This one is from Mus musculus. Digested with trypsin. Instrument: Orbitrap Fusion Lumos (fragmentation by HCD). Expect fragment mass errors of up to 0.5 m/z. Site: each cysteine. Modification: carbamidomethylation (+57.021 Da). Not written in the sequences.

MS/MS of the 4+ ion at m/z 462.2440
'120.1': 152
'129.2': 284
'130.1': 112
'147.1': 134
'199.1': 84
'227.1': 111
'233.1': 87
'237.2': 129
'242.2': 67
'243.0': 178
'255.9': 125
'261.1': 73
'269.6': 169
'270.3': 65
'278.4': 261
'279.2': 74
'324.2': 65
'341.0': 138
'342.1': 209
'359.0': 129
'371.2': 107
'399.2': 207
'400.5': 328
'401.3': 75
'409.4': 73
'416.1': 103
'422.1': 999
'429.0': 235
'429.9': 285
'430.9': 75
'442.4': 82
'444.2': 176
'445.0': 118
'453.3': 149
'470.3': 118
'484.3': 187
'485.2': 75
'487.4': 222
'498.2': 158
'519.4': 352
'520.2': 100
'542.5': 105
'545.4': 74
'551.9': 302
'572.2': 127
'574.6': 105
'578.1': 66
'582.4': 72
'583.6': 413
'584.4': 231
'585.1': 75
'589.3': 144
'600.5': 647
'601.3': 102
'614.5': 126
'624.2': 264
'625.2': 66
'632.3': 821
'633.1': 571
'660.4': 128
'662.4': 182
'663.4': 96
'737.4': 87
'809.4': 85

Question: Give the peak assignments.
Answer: 147.1 y1 +K; 583.6 y9^2; 632.3 y10^2 +P; 422.1 y10^3; 242.2 b2 +IK; 484.3 b4 +LE; 129.2 y1-H2O; 662.4 b6-H2O; 519.4 y8^2 or b9^2; 809.4 y6 or b7; 485.2 b4 M+1; 663.4 b6-H2O M+1

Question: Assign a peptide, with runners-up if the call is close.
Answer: IKLEVPEDLRQM(ox)CAK - very strong

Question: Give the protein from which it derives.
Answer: Fragile X messenger ribonucleoprotein 1 (Fmr1, P35922), residues 129 to 143.